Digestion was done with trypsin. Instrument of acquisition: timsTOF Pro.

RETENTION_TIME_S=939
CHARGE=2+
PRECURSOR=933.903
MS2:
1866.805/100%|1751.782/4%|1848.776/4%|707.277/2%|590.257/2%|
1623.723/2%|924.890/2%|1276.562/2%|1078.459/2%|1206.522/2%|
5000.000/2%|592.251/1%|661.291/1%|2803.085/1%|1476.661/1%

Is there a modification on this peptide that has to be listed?
Yes. On the peptide: carbamidomethylation on C13.

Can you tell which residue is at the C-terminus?
Arginine [R].

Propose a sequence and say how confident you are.
  DQFQAAQNEKDEC(+57.02)QR (0.99)

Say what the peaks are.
{"b5": 590.257, "y4": 592.251, "b6": 661.291, "y5": 707.277, "prec-H2O^2": 924.890, "y8": 1078.459, "y9": 1206.522, "y12": 1476.661, "y13": 1623.723, "y14": 1751.782, "prec": 1866.805}

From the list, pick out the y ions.
y4, y5, y8, y9, y12, y13 and y14.

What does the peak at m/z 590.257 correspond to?
At m/z 590.257: b5, corresponding to the first 5 residues (DQFQA), charge 1+.

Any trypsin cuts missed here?
The chain stayed uncut after K10, which makes 1.